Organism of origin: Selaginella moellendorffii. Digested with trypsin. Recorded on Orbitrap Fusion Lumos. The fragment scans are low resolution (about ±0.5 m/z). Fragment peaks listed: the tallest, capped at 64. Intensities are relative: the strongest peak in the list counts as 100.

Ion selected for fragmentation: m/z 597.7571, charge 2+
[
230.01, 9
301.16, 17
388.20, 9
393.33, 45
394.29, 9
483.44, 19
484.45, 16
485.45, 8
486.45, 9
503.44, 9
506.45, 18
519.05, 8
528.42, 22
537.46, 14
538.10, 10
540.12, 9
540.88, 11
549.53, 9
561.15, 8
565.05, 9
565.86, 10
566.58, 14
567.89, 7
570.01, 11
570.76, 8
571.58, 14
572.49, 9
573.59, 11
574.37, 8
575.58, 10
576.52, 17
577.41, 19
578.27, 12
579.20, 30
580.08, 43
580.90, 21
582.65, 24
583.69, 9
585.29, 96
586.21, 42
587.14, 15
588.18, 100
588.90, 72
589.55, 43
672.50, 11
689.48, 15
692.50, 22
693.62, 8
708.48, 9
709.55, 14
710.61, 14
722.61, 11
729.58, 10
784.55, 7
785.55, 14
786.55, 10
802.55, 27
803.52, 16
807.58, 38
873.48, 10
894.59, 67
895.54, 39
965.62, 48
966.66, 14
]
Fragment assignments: {"393.33": "y(3) +AM(ox)R", "506.45": "y(4) +I", "577.41": "y(5) +A", "692.50": "y(6) +D", "807.58": "y(7) +D", "894.59": "y(8) +S", "965.62": "y(9) +A", "483.44": "y(9)^2", "540.88": "y(10)^2 +D", "301.16": "b(3) +NDA", "388.20": "b(4) +S", "503.44": "b(5) +D", "689.48": "b(7) +DA", "802.55": "b(8) +I", "873.48": "b(9) +A", "784.55": "b(8)-H2O", "588.90": "precursor-H2O^2", "394.29": "y(3) M+1", "693.62": "y(6) M+1", "803.52": "b(8) M+1", "895.54": "y(8) M+1", "966.66": "y(9) M+1"}
Leading candidate: NDASDDAIAM(ox)R, 99%
PTMs: oxidation on M10; Calculated monoisotopic mass: 1193.4983 Da; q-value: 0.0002; Neutral mass: 1193.500 Da; Residues whose order the peaks leave open: M10-R11